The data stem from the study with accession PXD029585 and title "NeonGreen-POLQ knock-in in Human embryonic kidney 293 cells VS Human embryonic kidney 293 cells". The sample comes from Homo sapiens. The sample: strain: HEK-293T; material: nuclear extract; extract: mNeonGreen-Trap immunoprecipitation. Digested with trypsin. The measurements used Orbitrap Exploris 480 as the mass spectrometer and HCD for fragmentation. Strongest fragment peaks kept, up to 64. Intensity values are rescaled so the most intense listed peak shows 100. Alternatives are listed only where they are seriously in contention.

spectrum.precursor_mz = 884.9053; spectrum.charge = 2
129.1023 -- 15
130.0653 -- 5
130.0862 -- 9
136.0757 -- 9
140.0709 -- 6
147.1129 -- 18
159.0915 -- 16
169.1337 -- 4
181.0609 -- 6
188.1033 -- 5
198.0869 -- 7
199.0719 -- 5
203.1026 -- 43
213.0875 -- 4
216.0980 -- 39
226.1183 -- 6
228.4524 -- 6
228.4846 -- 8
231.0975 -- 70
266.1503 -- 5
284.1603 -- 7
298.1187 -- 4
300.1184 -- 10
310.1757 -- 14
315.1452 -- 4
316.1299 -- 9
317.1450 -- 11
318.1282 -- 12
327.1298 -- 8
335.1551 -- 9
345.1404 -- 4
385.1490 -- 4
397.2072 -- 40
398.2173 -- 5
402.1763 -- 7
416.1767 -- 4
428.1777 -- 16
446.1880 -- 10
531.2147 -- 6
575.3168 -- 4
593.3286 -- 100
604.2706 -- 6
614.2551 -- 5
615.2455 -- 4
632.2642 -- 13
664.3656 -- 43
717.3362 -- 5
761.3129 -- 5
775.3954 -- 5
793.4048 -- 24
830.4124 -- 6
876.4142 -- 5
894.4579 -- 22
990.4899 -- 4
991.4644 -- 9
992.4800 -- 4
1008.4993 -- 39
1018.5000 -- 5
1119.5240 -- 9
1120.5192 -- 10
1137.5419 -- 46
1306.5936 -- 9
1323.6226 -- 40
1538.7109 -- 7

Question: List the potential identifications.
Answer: TESQWENTEAPVSYK (0.99)

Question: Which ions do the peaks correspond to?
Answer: 129.1023 = y(1)-H2O | 130.0862 = y(1)-NH3 | 136.0757 = imm Y | 147.1129 = y(1) | 159.0915 = imm W | 188.1033 = SQ-CO internal | 198.0869 = SQ-H2O internal | 203.1026 = a(2) | 213.0875 = b(2)-H2O | 216.0980 = SQ internal | 231.0975 = b(2) | 266.1503 = PVS-H2O internal | 284.1603 = PVS internal | 298.1187 = WE-H2O internal | 300.1184 = b(3)-H2O | 310.1757 = y(2) | 315.1452 = QW internal | 316.1299 = WE internal | 318.1282 = b(3) | 327.1298 = ESQ-H2O internal | 345.1404 = ESQ internal | 397.2072 = y(3) | 402.1763 = SQW internal | 416.1767 = NTEA internal | 428.1777 = b(4)-H2O | 446.1880 = b(4) | 575.3168 = y(5)-H2O | 593.3286 = y(5) | 604.2706 = a(5) | 614.2551 = b(5)-H2O | 615.2455 = b(5)-NH3 | 632.2642 = b(5) | 664.3656 = y(6) | 717.3362 = y(12)-H2O 2+ | 761.3129 = b(6) | 775.3954 = y(7)-H2O | 793.4048 = y(7) | 894.4579 = y(8) | 990.4899 = y(9)-H2O | 991.4644 = y(9)-NH3 | 1008.4993 = y(9) | 1119.5240 = y(10)-H2O | 1120.5192 = y(10)-NH3 | 1137.5419 = y(10) | 1306.5936 = y(11)-NH3 | 1323.6226 = y(11) | 1538.7109 = y(13)

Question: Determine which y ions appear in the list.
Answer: y1, y2, y3, y5, y6, y7, y8, y9, y10, y11 and y13.

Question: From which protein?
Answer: Zinc finger protein with KRAB and SCAN domains 4 (ZKSCAN4, Q969J2), residues 474 to 488.